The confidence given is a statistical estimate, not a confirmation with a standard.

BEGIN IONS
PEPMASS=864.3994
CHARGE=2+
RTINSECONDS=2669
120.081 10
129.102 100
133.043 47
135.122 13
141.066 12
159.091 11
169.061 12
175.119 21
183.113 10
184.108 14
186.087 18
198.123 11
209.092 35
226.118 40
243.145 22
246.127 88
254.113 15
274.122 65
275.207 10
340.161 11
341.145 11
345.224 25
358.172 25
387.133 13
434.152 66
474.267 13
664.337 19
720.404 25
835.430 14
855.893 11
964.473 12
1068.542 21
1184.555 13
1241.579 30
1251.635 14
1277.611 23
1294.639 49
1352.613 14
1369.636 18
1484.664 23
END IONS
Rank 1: C[+57.0215]LC[+57.0215]PEGFSLSSTGR[+0.9840]R (unlikely)
Neutral mass: 1726.784 Da
Peak annotations: 175.119 -> y1; 664.337 -> y6; 1068.542 -> y10; 1294.639 -> y12; 274.122 -> b2; 434.152 -> b3; 1277.611 -> y12-NH3; 133.043 -> a1; 246.127 -> a2; 387.133 -> int C[+57.0215]PE; 120.081 -> F immonium

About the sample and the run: The specimen is from Mus musculus. The proteins had been digested by trypsin. Fragmentation by HCD.